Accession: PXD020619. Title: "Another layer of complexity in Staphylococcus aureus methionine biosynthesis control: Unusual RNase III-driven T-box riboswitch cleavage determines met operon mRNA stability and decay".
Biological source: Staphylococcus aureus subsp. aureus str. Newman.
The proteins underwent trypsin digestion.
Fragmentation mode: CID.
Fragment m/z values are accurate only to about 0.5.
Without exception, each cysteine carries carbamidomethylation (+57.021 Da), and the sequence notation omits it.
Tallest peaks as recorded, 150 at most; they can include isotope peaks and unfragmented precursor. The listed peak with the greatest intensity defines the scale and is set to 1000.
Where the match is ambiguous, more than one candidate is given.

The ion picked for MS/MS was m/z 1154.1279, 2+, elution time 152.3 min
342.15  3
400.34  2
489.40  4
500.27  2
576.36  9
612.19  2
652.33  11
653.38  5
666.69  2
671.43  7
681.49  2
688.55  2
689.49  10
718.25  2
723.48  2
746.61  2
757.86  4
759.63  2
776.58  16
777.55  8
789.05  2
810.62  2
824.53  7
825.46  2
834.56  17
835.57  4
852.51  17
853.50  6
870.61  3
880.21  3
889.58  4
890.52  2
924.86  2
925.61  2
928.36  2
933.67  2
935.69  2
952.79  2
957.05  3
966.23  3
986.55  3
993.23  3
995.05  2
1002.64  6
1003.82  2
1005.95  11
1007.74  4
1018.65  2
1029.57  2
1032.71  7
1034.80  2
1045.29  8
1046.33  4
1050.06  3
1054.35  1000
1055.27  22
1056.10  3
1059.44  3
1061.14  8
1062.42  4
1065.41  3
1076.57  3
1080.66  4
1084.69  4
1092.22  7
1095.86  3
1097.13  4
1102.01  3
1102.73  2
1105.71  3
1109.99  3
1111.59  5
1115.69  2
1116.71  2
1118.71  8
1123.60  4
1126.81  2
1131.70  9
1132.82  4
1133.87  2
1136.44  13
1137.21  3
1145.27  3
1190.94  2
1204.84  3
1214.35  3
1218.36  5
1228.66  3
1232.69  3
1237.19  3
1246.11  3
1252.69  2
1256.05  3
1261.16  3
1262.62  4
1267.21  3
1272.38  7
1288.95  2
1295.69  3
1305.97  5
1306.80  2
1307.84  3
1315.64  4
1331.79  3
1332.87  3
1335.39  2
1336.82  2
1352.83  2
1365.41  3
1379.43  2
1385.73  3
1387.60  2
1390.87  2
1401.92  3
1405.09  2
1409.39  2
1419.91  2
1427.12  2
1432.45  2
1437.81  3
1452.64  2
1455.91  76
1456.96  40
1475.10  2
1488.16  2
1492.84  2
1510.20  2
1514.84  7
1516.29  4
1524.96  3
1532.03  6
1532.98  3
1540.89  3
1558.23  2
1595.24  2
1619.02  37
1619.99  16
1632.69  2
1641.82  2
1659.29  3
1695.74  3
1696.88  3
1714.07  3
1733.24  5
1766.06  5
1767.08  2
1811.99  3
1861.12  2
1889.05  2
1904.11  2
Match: SLPPFFYPLNELISIGQMIK
Posterior probability: 90%
Mods: none; Molecular formula: C111H171N23O28S; Calculated monoisotopic mass: 2306.2385 Da; Share of listed intensity explained: 64%; Bond coverage: 2 of 19; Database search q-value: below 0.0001; Organism: Staphylococcus aureus; Neutral mass: 2306.241 Da; Order taken from the database: S1-L2, P3-Y7, P8-K20
Fragment assignments:
1054.35: y18²⁺
1455.91: y13
1456.96: y13 isotope